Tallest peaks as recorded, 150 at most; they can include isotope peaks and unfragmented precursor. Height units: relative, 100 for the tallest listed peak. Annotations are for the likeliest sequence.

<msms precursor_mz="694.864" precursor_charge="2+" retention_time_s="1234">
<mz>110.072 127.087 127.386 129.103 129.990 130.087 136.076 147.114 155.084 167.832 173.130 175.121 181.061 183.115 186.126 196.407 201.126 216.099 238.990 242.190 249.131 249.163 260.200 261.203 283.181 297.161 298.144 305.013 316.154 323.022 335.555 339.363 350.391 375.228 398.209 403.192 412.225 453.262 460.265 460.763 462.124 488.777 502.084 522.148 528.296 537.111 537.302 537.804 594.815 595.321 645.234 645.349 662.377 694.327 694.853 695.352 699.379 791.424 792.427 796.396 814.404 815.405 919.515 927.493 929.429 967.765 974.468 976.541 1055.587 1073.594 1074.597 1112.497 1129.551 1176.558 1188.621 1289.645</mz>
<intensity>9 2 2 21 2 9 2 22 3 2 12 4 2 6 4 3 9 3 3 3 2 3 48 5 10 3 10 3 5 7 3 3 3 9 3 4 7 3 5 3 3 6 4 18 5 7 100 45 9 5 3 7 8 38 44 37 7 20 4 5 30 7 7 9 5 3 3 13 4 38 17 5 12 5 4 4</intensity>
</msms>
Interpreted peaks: 147.114: y1+ +K, 260.200: y2+ +L, 375.228: y3+ +D, 662.377: y6+ +TSV, 791.424: y7+ +E, 919.515: y8+ +K, 460.265: y8++, 976.541: y9+ +G, 488.777: y9++, 1073.594: y10+ +P, 537.302: y10++, 1188.621: y11+ +D, 594.815: y11++, 201.126: b2+ +VT, 316.154: b3+ +D, 1129.551: b11+, 129.103: y1-H2O+, 130.087: y1-NH3+, 242.190: y2-H2O+, 645.349: y6-NH3+, 1055.587: y10-H2O+, 528.296: y10-H2O++, 183.115: b2-H2O+, 298.144: b3-H2O+, 173.130: a2+, 127.087: int. PG-CO, 155.084: int. PG, 186.126: int. GK, 283.181: int. PGK, 398.209: int. DPGK, 412.225: int. PGKE, 261.203: y2+ isotope, 460.763: y8++ isotope, 537.804: y10++ isotope, 595.321: y11++ isotope, 792.427: y7+ isotope, 1074.597: y10+ isotope
Proposed sequence: VTDPGKETSVDLK
ID confidence: 0.99
PTMs: none
Chemical formula: C59H101N15O23
Matched intensity: 62%
Backbone bonds with an ion: 9 of 12
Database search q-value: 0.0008
From protein: T-complex protein 1 subunit delta (CCT4, Q9VK69)
Taxon: Drosophila melanogaster
Observed mass: 1387.713 Da
Residues the ladder does not order: V1-T2, T8-V10

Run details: The biological material was derived from Drosophila melanogaster. Conditions of this sample: strain: Schneider 2 (S2) cells; material: cultured cells; medium: Sf-900II serum-free medium. Digestion of the proteins employed trypsin.